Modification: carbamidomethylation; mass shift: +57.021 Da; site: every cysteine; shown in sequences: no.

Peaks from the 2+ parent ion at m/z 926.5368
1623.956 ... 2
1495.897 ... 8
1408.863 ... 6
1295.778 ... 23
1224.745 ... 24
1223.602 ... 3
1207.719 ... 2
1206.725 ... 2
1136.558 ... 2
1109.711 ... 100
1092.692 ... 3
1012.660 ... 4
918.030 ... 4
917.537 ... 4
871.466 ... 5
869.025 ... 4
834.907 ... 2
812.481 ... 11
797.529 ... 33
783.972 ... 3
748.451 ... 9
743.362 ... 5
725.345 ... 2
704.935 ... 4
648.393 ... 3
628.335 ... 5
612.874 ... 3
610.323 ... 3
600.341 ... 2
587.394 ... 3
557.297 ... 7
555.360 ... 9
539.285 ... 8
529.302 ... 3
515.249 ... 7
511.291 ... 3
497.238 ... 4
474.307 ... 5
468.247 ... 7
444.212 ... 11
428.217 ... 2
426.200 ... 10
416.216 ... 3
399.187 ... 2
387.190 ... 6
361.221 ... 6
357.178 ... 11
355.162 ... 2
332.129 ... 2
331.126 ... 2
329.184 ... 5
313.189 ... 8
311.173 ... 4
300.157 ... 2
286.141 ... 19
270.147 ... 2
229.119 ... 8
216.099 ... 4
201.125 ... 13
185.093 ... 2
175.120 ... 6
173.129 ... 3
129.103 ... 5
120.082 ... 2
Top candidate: DIGASLADPSKPLLLSVR
Estimated probability: 99%
Precursor mass error: +6.7 ppm; Measured neutral mass: 1851.059 Da
Interpreted peaks:
y1+	175.120
int PS	185.093
a2+	201.125
int GAS	216.099
b2+	229.119
b3+	286.141
int LAD	300.157
int PSK	313.189
a4+	329.184
b4+	357.178
y3+	361.221
int SLAD	387.190
a5+	416.216
b5-H2O+	426.200
int DPSK	428.217
b5+	444.212
y4+	474.307
a6+	529.302
b6-H2O+	539.285
y10++	555.360
b6+	557.297
y5+	587.394
a7+	600.341
b7-H2O+	610.323
y11++	612.874
b7+	628.335
y12++	648.393
y13++	704.935
b8-H2O+	725.345
b8+	743.362
y14++	748.451
y15++	783.972
y7+	797.529
y16++	812.481
y17++	869.025
precursor-H2O++	917.537
precursor-NH3++	918.030
y9+	1012.660
y10-NH3+	1092.692
y10+	1109.711
y11-H2O+	1206.725
y11-NH3+	1207.719
y11+	1224.745
y12+	1295.778
y13+	1408.863
y14+	1495.897
y16+	1623.956

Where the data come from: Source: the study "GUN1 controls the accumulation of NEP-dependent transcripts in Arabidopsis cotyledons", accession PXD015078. The material is from Arabidopsis thaliana. Experimental condition: strain: Col-0; genotype: wild type; material: seedlings (cotyledons); treatment: lincomycin; time: 6 days after sowing; extract: soluble protein fraction. Digest: trypsin. These spectra were measured on Q Exactive.